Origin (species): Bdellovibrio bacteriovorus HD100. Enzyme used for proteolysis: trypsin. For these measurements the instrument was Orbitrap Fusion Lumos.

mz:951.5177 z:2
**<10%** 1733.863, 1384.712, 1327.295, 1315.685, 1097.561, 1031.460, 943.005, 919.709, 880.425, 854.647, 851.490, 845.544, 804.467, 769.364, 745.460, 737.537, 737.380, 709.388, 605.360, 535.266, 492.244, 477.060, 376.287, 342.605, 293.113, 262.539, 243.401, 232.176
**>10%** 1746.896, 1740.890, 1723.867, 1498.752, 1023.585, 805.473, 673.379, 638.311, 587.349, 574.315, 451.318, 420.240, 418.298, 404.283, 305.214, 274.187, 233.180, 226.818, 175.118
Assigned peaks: 175.12 [y_1]; 274.19 [y_2]; 305.21 [whole tag]; 376.29 [a_1]; 404.28 [b_1]; 587.35 [y_5]; 605.36 [b_3]; 805.47 [b_5]; 943.01 [parent-17^2]; 1023.59 [b_7]; 1097.56 [y_9]; 1315.69 [b_9]; 1384.71 [y_12]; 1498.75 [y_13]
Top candidate: [+304.2071]-VNSSIFAYEIAEVR
Confidence: almost certain
Modifications: a TMTpro tag on the N-terminus
Elemental formula: C80[13C]7H137N19[15N]2O26
Precursor error: -0.6 ppm
Organism: Bdellovibrio bacteriovorus
Precursor neutral mass: 1901.021 Da
Order not shown by the fragments: S4-I5, F6-A7, Y8-E9, I10-E12